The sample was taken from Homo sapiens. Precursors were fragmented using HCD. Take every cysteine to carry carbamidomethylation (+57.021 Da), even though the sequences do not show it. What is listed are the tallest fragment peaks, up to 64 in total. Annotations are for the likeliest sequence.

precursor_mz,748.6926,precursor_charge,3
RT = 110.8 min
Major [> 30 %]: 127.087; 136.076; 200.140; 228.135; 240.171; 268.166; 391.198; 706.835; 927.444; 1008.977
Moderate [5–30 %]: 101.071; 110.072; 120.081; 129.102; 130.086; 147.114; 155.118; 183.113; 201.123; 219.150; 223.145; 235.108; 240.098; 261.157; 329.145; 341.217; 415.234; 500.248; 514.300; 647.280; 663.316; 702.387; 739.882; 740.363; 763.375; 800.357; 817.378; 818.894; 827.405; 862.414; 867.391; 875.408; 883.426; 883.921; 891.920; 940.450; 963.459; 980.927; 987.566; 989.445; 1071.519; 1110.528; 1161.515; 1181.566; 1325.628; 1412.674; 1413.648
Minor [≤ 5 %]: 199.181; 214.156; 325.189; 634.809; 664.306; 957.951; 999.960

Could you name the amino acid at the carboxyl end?
Lysine (K).

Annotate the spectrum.
147.114 = y1 +K; 261.157 = y2 +N; 702.387 = y6; 862.414 = y7 +C; 963.459 = y8 +T; 1110.528 = y9 +F; 1181.566 = y10 +A; 634.809 = y11++ +S; 1325.628 = y12 +G; 663.316 = y12++; 1412.674 = y13 +S; 706.835 = y13++; 763.375 = y14++ +L; 827.405 = y15++ +Q; 891.920 = y16++ +E; 927.444 = y17++ +A; 1008.977 = y18++ +Y; 228.135 = b2 +NL; 391.198 = b3 +Y; 129.102 = y1-H2O; 130.086 = y1-NH3; 818.894 = y15-NH3++; 883.426 = y16-NH3++; 999.960 = y18-H2O++; 200.140 = a2; 183.113 = internal LS-H2O; 201.123 = internal LS; 235.108 = internal YA; 329.145 = internal AEQ; 101.071 = imm(Q); 120.081 = imm(F); 136.076 = imm(Y); 883.921 = y16-NH3++ iso1

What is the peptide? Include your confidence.
NLYAEQLSGSAFTCPRSTNK
Conf.: 0.99

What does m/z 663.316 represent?
It is y12++ at m/z 663.316: the last 12 residues (GSAFTCPRSTNK), charge 2+.

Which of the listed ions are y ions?
y1, y2, y6, y7, y8, y9, y10, y11, y12, y13, y14, y15, y16, y17 and y18.